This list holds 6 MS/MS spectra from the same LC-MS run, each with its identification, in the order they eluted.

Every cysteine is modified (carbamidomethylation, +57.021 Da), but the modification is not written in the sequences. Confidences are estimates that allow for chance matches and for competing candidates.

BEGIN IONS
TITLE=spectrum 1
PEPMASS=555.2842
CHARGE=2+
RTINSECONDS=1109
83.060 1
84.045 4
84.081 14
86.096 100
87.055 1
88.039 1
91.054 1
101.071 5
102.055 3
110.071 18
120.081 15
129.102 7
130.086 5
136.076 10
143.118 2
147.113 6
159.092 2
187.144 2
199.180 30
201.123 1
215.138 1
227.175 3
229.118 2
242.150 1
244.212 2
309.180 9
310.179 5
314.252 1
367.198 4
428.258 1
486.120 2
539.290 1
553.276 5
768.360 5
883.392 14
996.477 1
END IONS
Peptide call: LIDSQWGYK
Confidence in the match: confident
Neutral mass: 1108.554 Da; Residues whose order the peaks leave open: S4-Q5
Labelled peaks: Q-17 immonium 84.045 | K-17 immonium 84.081 | L/I immonium 86.096 | D immonium 88.039 | Q immonium 101.071 | y1-18 129.102 | y1-17 130.086 | Y immonium 136.076 | y1 147.113 | W immonium 159.092 | a2 199.180 | int(ID-28) 201.123 | b2 227.175 | int(ID) 229.118 | y2 310.179 | y3 367.198 | y4 553.276 | y6 768.360 | y7 883.392 | y8 996.477

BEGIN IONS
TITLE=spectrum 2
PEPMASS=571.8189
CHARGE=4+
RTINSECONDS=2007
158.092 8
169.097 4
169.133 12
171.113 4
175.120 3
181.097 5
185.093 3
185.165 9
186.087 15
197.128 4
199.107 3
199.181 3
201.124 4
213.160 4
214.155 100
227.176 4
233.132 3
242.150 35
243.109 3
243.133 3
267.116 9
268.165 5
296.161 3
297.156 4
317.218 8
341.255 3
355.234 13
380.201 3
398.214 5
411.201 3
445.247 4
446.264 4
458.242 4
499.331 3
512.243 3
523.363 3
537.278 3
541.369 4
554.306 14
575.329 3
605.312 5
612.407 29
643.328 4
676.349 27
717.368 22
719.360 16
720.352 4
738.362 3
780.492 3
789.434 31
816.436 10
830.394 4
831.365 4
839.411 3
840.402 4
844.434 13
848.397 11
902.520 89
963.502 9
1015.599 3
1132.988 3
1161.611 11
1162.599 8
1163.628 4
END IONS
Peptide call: KVIISAPAQNTPTFVYGVNHK
Confidence in the match: confident
Neutral mass: 2283.246 Da; Residues whose order the peaks leave open: K1-I3, I4-S5, Q9-T11, P12-T13, G17-V18, N19-K21
Labelled peaks: int(PAQ) 297.156 | b3 341.255 | b7^2+ 355.234 | y3-18 380.201 | y3 398.214 | int(PAQN) 411.201 | int(PTFV) 445.247 | b9-17^2+ 446.264 | int(PAQNT) 512.243 | b5-18 523.363 | y5-17 537.278 | b5 541.369 | y5 554.306 | b6 612.407 | y6 717.368 | b8 780.492 | y7 816.436 | y8 963.502 | y10 1161.611

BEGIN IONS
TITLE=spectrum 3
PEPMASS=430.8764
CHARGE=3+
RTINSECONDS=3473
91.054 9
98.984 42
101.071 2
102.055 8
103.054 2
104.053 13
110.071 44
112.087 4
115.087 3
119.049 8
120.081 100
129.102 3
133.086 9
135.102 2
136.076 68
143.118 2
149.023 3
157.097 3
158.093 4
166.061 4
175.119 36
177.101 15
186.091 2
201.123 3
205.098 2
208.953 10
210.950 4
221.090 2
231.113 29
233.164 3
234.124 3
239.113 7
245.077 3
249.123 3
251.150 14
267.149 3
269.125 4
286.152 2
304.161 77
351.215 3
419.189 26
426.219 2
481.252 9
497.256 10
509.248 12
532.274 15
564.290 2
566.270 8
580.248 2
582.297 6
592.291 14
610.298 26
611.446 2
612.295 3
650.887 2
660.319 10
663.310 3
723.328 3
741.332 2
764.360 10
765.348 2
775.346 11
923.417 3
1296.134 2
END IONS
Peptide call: EFLHTMLDER
Confidence in the match: confident
Neutral mass: 1289.607 Da; Residues whose order the peaks leave open: E1-H4
Labelled peaks: a1 102.055 | M immonium 104.053 | H immonium 110.071 | R-17 immonium 112.087 | F immonium 120.081 | y1-17 158.093 | y1 175.119 | int(HT) 239.113 | int(DE) 245.077 | a2 249.123 | int(LH) 251.150 | y2-18 286.152 | y2 304.161 | y3 419.189 | b4-18 509.248 | y4 532.274 | b5-18 610.298 | y5 663.310 | b6-18 741.332 | y6 764.360

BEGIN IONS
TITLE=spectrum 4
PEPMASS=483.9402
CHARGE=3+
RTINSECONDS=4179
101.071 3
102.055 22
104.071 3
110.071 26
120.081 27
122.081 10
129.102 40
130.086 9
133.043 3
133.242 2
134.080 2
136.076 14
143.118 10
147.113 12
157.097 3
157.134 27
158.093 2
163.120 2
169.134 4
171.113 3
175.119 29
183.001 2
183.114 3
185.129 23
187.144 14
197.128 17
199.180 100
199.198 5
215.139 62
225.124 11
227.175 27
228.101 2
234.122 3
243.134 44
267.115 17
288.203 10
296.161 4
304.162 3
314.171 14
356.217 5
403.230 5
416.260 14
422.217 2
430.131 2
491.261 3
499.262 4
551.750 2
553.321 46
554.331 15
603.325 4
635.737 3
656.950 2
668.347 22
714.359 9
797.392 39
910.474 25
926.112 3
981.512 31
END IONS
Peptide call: LLELALEDHQIR
Confidence in the match: confident
Neutral mass: 1448.799 Da; Residues whose order the peaks leave open: none
Labelled peaks: Q immonium 101.071 | E immonium 102.055 | H immonium 110.071 | int(LA-28) 157.134 | y1-17 158.093 | y1 175.119 | int(LA) 185.129 | a2 199.180 | int(LE-28) 215.139 | int(LE-18) 225.124 | b2 227.175 | int(LE) 243.134 | y2 288.203 | int(ELA-18) 296.161 | int(ELA) 314.171 | b3 356.217 | y3 416.260 | y8^2+ 491.261 | y4 553.321 | y5 668.347 | y6 797.392 | y7 910.474 | y8 981.512

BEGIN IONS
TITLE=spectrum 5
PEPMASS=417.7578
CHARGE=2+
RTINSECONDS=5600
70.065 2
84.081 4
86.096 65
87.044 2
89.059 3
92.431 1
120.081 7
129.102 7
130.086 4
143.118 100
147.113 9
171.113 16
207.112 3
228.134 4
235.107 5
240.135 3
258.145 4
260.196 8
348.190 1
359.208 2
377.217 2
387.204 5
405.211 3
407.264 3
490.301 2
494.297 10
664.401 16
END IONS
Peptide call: GLGISFLK
Confidence in the match: confident
Neutral mass: 833.501 Da; Residues whose order the peaks leave open: G1-L2
Labelled peaks: K-17 immonium 84.081 | L/I immonium 86.096 | F immonium 120.081 | y1-18 129.102 | y1-17 130.086 | a2 143.118 | y1 147.113 | b2 171.113 | int(SF-28) 207.112 | b3 228.134 | int(SF) 235.107 | int(GIS-18) 240.135 | int(GIS) 258.145 | y2 260.196 | int(ISF) 348.190 | int(GISF) 405.211 | y3 407.264 | y4 494.297 | y6 664.401

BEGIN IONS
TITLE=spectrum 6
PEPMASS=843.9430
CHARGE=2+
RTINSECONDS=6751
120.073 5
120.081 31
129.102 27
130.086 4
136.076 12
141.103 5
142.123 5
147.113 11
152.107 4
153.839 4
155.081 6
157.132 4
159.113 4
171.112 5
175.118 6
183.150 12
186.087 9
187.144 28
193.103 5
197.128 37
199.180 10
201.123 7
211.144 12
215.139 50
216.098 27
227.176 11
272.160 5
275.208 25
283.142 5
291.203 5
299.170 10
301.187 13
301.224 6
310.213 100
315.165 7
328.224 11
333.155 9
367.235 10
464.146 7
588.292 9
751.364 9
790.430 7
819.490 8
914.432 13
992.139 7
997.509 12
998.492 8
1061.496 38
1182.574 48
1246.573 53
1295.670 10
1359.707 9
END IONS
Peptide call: LTLLGQFYVM(+15.99)DDKK
Confidence in the match: confident
Neutral mass: 1685.871 Da; Residues whose order the peaks leave open: L1-T2, G5-Q6, V9-D12
Labelled peaks: F immonium 120.081 | y1-18 129.102 | y1-17 130.086 | Y immonium 136.076 | y1 147.113 | int(LG) 171.112 | int(GQ) 186.087 | a2 187.144 | b2-18 197.128 | int(LL-28) 199.180 | b2 215.139 | int(LL) 227.176 | y2 275.208 | int(LGQ) 299.170 | b3-18 310.213 | b3 328.224 | int(GQF) 333.155 | y6 751.364 | y7 914.432 | y8 1061.496 | y10-64 1182.574 | y10 1246.573 | y11-64 1295.670

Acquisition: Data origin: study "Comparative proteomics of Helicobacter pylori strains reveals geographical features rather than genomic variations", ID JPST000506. Sample conditions: organism: Helicobacter pylori. Digestion protease: trypsin.